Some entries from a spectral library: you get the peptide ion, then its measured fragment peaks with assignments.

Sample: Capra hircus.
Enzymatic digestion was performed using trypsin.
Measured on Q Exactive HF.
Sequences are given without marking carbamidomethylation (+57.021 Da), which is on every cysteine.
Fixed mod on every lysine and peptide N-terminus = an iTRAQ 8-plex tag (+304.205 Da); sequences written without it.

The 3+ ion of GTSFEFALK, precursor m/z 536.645
102.0551;478 <immonium E>
110.0715;120
129.1021;65
141.0931;85
145.1008;118
147.1093;182
149.1165;68
153.1085;88
157.1335;130
191.1182;98 <internal FA-CO>
201.1824;362
203.1840;246
205.1907;133
219.1127;68 <internal FA>
219.1927;288
221.1942;156
223.2019;118
257.6488;93
277.1194;158 <internal FE>
305.2083;121
362.2302;241 <b1>
445.2696;117 <b2-H2O>
450.3143;67
451.3143;976 <y1>
463.2796;201 <b2>
514.2893;69
522.3165;113 <a3>
532.3008;440 <b3-H2O>
550.3102;552 <b3>
564.4001;446 <y2>
635.4385;179 <y3>
669.3831;201 <a4>
679.3724;172 <b4-H2O>
697.3789;411 <b4>
798.4247;191 <a5>
808.4177;63 <b5-H2O>
825.4228;59
826.4216;1000 <b5>
945.5010;110
973.4902;151 <b6>
Certainty: 99%

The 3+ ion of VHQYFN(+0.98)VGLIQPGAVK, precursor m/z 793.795
101.0709;338 <immonium Q>
110.0713;384 <immonium H>
145.1005;163
147.1087;294
155.0809;226 <internal PG>
169.0969;160
201.1827;354
203.1839;246
219.1936;323
221.1941;176
226.1187;351 <internal QP>
279.6855;156
305.2090;245 <intact tag>
321.2043;152
335.2019;987 <b3++>
388.2491;170 <y5++>
402.7355;298
404.2782;746 <b1>
416.7331;749 <b4++>
443.2756;160
451.3156;1000 <y1>
476.2694;221
490.2679;317 <b5++>
513.3441;223 <a2>
524.7750;230
541.3365;684 <b2>
547.7807;723 <b6++>
550.3833;301 <y2>
574.8109;147
611.8303;177
612.3323;181
625.8253;640 <b8++>
669.3956;508 <b3>
678.4427;381 <y4>
775.4937;878 <y5>
832.4580;337 <b4>
886.5312;193 <y6-NH3>
979.5273;265 <b5>
1094.5586;241 <b6>
1250.6335;155 <b8>
Certainty: 99%